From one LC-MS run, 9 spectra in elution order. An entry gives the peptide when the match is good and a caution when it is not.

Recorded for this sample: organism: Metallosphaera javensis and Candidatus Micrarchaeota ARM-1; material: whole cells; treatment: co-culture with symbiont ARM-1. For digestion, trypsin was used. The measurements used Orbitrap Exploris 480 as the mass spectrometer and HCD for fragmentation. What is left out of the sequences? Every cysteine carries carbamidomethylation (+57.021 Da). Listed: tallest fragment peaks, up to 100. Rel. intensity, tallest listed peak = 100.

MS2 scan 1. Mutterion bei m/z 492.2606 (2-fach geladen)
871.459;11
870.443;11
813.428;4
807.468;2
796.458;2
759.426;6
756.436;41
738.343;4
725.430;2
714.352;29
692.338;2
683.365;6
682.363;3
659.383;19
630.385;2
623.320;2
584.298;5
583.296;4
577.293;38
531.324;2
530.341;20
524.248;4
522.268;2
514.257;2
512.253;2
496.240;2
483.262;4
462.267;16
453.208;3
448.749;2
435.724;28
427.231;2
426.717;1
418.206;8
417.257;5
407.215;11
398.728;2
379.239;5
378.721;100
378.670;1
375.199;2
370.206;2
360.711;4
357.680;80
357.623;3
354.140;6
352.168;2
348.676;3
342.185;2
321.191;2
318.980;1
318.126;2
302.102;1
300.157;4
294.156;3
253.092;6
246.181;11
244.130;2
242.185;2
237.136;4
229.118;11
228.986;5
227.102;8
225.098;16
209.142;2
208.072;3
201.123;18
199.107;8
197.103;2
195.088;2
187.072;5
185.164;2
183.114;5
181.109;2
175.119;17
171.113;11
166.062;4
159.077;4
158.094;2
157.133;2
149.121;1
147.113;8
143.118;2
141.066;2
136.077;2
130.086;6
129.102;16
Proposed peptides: {"SHQ[Deamidated]VAVDVK": "probable, 90%"}
Backbone bonds with an ion: 8 of 8 | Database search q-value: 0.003 | Residues the ladder does not order: none
Fragment assignments:
b2: 225.098
y1-H2O: 129.102
y2: 246.181
y1: 147.113
b3: 354.140
y1-NH3: 130.086
y7: 759.426
precursor-H2O++: 483.262
b5: 524.248
b7: 738.343
b4: 453.208
y6: 630.385
a2: 197.103
y5: 531.324
y8++: 448.749
b6: 623.320

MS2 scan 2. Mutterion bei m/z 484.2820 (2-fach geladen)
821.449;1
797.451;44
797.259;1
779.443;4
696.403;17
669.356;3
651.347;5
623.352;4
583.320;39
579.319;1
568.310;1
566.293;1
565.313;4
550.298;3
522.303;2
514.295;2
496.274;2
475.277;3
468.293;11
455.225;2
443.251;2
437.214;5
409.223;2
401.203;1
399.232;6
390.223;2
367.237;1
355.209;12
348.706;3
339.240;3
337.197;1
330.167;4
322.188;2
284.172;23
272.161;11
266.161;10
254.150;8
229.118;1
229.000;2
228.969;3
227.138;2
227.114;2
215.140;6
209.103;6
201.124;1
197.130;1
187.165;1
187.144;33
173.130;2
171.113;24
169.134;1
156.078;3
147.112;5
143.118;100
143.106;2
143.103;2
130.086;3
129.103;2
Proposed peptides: {"K[Methyl]EHLVEAK": "uncertain, 40%"}
Fragment assignments:
y6: 696.403
b2: 272.161
b2-H2O: 254.150
y1: 147.112
y3-NH3: 330.167
precursor-H2O++: 475.277
y1-NH3: 130.086
y6++: 348.706
y1-H2O: 129.103
b3: 409.223
b4: 522.303
y2-NH3: 201.124
b7: 821.449

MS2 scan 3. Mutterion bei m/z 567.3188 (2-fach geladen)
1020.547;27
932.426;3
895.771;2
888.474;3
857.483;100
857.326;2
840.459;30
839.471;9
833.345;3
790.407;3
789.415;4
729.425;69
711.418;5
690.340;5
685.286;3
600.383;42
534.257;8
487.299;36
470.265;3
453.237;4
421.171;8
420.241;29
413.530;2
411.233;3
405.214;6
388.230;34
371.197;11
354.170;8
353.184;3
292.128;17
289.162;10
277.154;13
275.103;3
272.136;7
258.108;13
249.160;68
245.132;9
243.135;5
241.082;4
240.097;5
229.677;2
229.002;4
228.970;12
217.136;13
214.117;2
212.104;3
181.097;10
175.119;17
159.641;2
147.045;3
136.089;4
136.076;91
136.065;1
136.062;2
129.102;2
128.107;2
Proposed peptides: unassigned

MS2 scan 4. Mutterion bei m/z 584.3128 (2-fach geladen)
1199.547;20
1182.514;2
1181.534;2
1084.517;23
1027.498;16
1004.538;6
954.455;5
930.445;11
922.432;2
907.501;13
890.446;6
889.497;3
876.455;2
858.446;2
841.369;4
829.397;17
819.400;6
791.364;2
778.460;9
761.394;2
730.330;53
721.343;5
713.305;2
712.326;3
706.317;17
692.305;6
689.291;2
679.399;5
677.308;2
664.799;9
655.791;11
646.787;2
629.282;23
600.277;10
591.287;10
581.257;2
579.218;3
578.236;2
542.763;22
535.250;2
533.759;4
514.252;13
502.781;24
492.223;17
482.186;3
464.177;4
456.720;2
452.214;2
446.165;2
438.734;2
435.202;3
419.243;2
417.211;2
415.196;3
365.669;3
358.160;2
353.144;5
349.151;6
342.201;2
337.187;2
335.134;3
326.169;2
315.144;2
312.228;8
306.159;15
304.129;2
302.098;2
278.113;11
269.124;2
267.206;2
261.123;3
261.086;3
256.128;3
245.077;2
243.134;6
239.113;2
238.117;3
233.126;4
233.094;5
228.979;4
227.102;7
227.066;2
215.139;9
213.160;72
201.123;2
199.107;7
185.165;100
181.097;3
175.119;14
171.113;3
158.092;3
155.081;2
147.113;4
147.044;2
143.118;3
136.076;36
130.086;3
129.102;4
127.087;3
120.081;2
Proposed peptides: {"YPEVFK[Methyl]GWK": "outside chance, 35%"}
Fragment assignments:
imm Y: 136.076
y8++: 502.781
y7: 907.501
y6: 778.460
y1: 147.113
a2: 233.126
y1-H2O: 129.102
b2: 261.123
y1-NH3: 130.086
y7-H2O: 889.497
imm F: 120.081

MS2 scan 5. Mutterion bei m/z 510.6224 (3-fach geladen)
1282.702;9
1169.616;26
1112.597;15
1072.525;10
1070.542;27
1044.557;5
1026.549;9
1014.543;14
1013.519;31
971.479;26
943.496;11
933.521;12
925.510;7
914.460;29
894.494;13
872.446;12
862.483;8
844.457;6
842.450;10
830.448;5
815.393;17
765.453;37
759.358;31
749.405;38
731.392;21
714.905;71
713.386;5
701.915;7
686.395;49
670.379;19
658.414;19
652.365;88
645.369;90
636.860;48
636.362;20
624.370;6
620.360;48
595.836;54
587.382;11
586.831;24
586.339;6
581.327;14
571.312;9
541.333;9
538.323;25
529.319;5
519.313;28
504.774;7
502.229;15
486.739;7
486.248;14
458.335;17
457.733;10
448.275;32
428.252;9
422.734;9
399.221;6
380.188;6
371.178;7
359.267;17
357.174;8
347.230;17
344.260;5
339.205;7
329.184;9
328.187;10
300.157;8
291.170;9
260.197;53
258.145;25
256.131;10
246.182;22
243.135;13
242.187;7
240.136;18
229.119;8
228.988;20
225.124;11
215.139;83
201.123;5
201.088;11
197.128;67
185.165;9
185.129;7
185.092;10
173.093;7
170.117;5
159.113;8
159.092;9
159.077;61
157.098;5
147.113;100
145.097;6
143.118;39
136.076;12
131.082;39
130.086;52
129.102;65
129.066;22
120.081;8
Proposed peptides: {"TGVSRED[Methyl]LAEVVIK": "uncertain, 45%", "TGVSRE[Methyl]DLAEVVIK": "outside chance, 25%", "TGVSR[Methyl]EDLAEVVIK": "outside chance, 15%"}
The fragments leave the site open.
Fragment assignments under the best match:
y1: 147.113
y13++: 714.905
y1-H2O: 129.102
b2: 159.077
y2: 260.197
y1-NH3: 130.086
y12++: 686.395
y11++: 636.860
a2: 131.082
b7: 759.358
b3: 258.145
y6: 658.414
b3-H2O: 240.136
y3: 359.267
y4: 458.335
internal-SRED[Methyl]: 502.229
b8: 872.446
b9: 943.496
y5: 587.382
b10: 1072.525
internal-EVV: 328.187
internal-AEV: 300.157
b7-H2O++: 371.178
y2-H2O: 242.187
internal-AEVV: 399.221
a8: 844.457
b7++: 380.188

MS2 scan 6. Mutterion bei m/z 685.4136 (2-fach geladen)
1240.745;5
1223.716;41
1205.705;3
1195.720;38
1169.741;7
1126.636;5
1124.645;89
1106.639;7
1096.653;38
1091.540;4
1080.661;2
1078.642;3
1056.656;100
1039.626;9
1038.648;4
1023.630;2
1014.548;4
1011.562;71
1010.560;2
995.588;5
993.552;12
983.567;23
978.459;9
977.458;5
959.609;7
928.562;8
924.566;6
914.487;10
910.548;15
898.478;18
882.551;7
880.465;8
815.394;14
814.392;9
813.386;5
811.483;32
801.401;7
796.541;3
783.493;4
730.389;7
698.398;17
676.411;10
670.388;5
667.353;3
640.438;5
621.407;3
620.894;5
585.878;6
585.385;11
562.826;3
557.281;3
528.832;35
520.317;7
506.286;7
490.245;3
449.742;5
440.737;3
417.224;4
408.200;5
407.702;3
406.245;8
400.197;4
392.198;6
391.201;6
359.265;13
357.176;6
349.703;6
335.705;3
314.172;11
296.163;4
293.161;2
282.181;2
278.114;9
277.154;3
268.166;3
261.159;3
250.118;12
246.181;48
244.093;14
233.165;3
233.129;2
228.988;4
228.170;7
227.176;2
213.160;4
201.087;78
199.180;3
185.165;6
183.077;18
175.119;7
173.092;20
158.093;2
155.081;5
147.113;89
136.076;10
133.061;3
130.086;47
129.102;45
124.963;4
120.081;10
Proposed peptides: unidentified

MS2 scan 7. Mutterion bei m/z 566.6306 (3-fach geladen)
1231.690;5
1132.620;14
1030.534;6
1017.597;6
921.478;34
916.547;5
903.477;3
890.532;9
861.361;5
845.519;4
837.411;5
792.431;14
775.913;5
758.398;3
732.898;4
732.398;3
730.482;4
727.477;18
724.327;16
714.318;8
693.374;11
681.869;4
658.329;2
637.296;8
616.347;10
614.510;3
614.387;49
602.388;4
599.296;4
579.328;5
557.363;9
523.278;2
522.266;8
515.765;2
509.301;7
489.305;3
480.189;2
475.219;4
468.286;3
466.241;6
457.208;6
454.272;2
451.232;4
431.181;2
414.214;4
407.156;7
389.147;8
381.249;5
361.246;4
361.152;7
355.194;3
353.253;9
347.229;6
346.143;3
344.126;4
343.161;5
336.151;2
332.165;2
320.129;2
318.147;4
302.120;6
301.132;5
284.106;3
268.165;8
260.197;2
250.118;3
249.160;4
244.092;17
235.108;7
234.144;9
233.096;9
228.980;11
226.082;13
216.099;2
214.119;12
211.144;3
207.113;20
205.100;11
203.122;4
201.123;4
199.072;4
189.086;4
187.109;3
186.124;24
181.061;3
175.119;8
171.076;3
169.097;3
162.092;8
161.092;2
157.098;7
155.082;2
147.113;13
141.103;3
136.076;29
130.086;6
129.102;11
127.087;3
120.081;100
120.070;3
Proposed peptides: unassigned

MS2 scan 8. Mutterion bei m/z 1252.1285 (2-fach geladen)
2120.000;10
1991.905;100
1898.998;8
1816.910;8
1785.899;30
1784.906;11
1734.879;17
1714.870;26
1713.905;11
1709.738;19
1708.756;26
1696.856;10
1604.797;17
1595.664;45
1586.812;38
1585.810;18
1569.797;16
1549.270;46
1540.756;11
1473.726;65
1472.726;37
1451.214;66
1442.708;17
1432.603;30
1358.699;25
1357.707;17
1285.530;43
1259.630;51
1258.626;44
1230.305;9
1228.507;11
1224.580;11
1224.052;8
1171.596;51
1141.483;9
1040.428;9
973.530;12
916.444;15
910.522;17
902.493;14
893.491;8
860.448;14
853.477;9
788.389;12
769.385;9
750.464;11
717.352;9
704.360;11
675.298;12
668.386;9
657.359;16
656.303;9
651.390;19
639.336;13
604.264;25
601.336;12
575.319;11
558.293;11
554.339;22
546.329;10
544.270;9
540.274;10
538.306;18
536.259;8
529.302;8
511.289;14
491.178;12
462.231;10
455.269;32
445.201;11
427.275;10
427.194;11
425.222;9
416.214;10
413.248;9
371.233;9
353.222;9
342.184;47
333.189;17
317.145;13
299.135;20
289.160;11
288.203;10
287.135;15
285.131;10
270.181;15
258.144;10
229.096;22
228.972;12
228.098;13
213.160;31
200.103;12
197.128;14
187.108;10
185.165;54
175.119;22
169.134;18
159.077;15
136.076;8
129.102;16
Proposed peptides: {"IDVEM[Oxidation]LAQIDVSPGDVVEIEGTR selected as M+2": "secure, 98%"}
Backbone bonds with an ion: 14 of 22 | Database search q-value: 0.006 | Residues the ladder does not order: I1-M5, P13-D15, G21-T22
Fragment assignments:
y14 13C: 1473.726
y11: 1171.596
y12 13C: 1259.630
y12: 1258.626
y15 13C: 1586.812
y14: 1472.726
y17 13C: 1785.899
y13 13C: 1358.699
b5: 604.264
y1: 175.119
y15: 1585.810
y3: 333.189
y13: 1357.707
b8: 916.444
y8: 902.493
b7: 788.389
y5-NH3: 558.293
y6: 704.360
y17: 1784.906
y5: 575.319
y4-NH3: 445.201
y4: 462.231
y16-NH3: 1696.856
b6: 717.352

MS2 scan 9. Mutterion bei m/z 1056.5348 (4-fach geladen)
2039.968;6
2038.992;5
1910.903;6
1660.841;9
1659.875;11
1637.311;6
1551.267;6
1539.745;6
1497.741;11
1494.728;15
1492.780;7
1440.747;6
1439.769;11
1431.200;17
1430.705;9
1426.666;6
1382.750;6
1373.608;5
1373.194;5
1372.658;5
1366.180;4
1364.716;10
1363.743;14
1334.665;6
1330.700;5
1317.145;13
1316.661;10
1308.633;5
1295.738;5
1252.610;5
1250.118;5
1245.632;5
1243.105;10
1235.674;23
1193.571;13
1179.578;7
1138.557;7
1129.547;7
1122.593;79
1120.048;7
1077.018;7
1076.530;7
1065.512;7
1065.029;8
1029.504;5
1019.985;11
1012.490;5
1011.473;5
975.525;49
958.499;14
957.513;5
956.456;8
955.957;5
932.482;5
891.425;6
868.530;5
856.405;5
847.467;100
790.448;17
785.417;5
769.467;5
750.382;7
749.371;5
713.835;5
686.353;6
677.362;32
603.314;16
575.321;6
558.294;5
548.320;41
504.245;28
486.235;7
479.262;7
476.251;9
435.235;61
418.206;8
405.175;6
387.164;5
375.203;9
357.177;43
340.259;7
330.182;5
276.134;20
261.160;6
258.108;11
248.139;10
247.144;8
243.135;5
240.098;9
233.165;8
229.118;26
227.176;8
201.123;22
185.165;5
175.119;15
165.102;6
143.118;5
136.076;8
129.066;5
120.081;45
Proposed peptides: no peptide assigned